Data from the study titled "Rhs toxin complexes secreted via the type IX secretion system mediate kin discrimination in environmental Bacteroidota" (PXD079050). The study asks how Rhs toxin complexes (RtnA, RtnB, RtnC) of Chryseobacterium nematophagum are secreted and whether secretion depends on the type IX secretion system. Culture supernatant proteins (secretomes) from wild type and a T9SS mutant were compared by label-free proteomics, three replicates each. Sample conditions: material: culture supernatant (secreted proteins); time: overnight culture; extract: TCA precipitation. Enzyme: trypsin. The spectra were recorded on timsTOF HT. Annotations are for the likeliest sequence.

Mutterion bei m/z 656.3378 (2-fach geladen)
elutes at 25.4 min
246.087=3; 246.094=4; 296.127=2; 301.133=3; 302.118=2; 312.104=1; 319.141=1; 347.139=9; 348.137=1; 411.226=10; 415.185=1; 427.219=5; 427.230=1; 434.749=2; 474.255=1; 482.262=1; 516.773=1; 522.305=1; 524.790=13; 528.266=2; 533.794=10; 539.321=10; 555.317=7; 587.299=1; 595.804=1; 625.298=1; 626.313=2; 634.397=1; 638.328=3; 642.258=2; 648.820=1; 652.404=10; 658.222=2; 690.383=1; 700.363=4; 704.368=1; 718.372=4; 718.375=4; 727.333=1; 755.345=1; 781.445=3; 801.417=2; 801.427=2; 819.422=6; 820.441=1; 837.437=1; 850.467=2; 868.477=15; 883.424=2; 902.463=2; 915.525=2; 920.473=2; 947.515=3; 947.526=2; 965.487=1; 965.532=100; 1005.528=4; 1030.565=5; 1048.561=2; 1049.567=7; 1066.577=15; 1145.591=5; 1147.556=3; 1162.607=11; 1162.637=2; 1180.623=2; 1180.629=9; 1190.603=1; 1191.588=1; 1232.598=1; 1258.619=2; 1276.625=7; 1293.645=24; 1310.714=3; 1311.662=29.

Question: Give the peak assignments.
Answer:
246.094: b2
319.141: a3
347.139: b3
411.226: y3
415.185: int. TPSE
427.219: int. PSEL
434.749: y7++
524.790: y9-H2O++
533.794: y9++
539.321: y4
555.317: int. PSELK
634.397: y5-H2O
642.258: b6-H2O
652.404: y5
718.375: int. PSELKY
755.345: b7-H2O
781.445: y6
850.467: y7-H2O
868.477: y7
883.424: b8-H2O
947.515: y8-H2O
965.532: y8
1048.561: y9-H2O
1066.577: y9
1147.556: b10-H2O
1162.607: y10-H2O
1180.623: y10
1311.662: p

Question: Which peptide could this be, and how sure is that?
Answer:
#1 MNTPSELKYTK, probability 99%

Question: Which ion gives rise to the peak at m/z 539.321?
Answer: The signal at m/z 539.321 corresponds to y4, namely the last 4 residues (KYTK), charge 1+.

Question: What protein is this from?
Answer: Glycine cleavage system H protein (gcvH, A0A3M7TC47), residues 1 to 11.